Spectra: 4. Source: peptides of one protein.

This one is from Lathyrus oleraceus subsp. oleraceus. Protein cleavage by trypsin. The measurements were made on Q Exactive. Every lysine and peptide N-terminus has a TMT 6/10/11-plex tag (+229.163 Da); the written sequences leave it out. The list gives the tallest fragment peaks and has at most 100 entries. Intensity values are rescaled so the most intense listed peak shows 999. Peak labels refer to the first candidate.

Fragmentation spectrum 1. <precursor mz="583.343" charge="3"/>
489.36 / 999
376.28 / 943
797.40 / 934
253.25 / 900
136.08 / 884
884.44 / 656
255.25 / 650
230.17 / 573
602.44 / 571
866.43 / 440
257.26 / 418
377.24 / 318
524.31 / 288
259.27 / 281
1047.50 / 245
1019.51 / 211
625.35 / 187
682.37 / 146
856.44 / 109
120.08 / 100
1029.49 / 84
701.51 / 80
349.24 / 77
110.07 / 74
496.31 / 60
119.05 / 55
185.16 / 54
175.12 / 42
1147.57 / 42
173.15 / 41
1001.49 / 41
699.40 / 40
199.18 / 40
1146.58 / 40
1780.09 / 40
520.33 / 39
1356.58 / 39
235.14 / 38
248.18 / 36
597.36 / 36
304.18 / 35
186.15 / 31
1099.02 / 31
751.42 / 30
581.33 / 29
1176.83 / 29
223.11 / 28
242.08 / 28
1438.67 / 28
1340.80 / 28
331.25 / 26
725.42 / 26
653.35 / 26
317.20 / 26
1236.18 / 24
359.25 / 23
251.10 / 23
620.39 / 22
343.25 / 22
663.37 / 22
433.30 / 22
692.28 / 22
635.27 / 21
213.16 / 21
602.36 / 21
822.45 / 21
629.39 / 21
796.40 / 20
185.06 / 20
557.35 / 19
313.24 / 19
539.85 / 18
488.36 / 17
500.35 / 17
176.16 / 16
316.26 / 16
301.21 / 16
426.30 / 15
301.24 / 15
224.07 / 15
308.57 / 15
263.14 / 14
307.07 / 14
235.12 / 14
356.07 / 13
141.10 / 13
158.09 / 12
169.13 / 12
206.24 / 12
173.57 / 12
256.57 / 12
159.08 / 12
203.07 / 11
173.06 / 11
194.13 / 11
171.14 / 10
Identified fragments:
- y1 +K, 376.28
- y2 +L, 489.36
- y3 +I, 602.44
- y4 +V, 701.51
- b1 +F, 377.24
- b2 +F, 524.31
- b3 +T, 625.35
- b4 +G, 682.37
- b5 +D, 797.40
- b6 +S, 884.44
- b7 +Y, 1047.50
- b8 +V, 1146.58
- y1-NH3, 359.25
- b6-H2O, 866.43
- b7-H2O, 1029.49
- a1, 349.24
- a2, 496.31
- a3, 597.36
- a6, 856.44
- a7, 1019.51
- int TG, 159.08
- int GD, 173.06
- int DS-H2O, 185.06
- int VI-CO, 185.16
- int DS, 203.07
- int VI, 213.16
- int SY-CO, 223.11
- int YV-CO, 235.14
- int SY, 251.10
- int YV, 263.14
- F immonium, 120.08
- Y immonium, 136.08
- whole tag, 230.17
Proposed peptide: FFTGDSYVILK
How sure: 99%

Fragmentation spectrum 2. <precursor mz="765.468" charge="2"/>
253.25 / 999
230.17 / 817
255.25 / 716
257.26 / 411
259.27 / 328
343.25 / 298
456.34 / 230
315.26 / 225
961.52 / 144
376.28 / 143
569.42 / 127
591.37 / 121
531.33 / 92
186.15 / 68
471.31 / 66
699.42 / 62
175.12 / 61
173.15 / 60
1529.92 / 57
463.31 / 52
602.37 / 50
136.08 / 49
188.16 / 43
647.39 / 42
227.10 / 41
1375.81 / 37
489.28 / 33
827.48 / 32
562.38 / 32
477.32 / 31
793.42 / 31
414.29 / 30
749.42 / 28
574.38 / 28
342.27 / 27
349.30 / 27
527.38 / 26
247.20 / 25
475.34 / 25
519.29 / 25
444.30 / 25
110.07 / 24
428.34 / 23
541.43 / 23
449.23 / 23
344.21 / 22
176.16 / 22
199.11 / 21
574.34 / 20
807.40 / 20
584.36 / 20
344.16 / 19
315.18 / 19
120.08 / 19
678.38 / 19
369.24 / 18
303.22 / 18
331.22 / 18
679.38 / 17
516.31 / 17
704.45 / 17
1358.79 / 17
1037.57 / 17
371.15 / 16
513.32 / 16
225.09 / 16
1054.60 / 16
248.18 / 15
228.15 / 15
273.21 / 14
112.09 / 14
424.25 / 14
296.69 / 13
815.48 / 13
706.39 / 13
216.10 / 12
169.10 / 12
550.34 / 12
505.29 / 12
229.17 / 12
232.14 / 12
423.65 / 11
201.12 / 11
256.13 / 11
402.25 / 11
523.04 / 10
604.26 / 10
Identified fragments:
- y1 +K, 376.28
- y2 +S, 463.31
- y3 +Q, 591.37
- y4 +D, 706.39
- y5 +S, 793.42
- y7 +PA, 961.52
- b1 +I, 343.25
- b2 +L, 456.34
- b3 +L, 569.42
- y3-NH3, 574.34
- a1, 315.26
- a2, 428.34
- a3, 541.43
- prec, 1529.92
- int PAS, 256.13
- int PASD, 371.15
- whole tag, 230.17
Proposed peptide: ILLPASDQSK
How sure: 99%

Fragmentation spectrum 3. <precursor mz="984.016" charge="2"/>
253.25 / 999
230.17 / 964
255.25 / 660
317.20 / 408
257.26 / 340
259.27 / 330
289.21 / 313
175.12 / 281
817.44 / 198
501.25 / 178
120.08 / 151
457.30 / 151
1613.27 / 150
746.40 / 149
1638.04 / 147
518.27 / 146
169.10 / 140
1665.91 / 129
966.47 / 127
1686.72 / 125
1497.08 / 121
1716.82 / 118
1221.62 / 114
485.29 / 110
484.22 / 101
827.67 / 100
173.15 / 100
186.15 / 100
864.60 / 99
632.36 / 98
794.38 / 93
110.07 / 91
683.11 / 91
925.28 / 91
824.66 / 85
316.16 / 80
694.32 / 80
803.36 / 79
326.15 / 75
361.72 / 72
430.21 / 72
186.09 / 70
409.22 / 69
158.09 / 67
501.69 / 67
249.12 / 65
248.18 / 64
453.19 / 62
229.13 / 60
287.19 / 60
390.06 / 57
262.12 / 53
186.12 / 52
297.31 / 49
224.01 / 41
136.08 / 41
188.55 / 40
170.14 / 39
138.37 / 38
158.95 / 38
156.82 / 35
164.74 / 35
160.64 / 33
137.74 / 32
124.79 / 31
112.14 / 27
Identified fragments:
- y1 +R, 175.12
- y5, 518.27
- y7 +FE, 794.38
- y12, 1221.62
- b1 +S, 317.20
- b3 +PA, 485.29
- b4 +F, 632.36
- b5 +N, 746.40
- b6 +A, 817.44
- y1-NH3, 158.09
- y2-NH3, 229.13
- y5-NH3, 501.25
- a1, 289.21
- a3, 457.30
- int PAF, 316.16
- int PAFN, 430.21
- F immonium, 120.08
- whole tag, 230.17
Proposed peptide: SPAFNALAATFESANAR
How sure: 99%

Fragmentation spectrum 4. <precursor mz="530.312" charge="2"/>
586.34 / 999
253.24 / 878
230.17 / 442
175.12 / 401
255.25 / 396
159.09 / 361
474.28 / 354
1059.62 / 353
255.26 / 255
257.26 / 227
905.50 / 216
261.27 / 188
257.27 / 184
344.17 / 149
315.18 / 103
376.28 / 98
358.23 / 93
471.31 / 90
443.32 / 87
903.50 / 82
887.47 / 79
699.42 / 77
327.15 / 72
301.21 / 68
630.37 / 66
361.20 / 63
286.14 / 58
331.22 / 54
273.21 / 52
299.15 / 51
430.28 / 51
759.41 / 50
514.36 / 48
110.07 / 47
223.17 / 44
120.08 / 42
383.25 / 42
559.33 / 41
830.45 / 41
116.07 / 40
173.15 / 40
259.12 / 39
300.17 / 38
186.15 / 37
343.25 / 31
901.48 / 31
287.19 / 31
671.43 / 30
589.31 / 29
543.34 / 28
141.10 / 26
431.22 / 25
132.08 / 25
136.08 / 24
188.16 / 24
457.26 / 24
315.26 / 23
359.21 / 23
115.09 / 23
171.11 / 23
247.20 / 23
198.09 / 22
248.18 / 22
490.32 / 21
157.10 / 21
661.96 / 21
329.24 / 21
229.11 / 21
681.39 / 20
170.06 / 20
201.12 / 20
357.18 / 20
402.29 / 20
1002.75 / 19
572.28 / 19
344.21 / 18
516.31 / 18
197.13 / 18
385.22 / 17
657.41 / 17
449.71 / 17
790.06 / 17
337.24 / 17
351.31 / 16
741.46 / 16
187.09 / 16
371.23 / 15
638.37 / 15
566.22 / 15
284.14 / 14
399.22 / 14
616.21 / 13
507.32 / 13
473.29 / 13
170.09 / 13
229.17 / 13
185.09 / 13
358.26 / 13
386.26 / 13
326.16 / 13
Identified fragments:
- y1 +R, 175.12
- y2 +W, 361.20
- y3 +I, 474.28
- y4 +D, 589.31
- y6 +GL, 759.41
- b1 +A, 301.21
- b2 +G, 358.23
- b3 +L, 471.31
- b4 +D, 586.34
- b5 +I, 699.42
- y2-NH3, 344.17
- y3-NH3, 457.26
- y4-NH3, 572.28
- a1, 273.21
- a3, 443.32
- a5, 671.43
- prec, 1059.62
- int GLD, 286.14
- int GLDI, 399.22
- W immonium, 159.09
- whole tag, 230.17
Proposed peptide: AGLDIWR
How sure: 99%

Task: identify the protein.
Villin-4 (KIW84_014048, A0A9D5GYM0, Pisum sativum).

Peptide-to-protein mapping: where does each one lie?
AGLDIWR (19-25), FFTGDSYVILK (42-52), ILLPASDQSK (405-414), SPAFNALAATFESANAR (786-802).

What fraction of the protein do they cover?
45 of 961 residues (5%).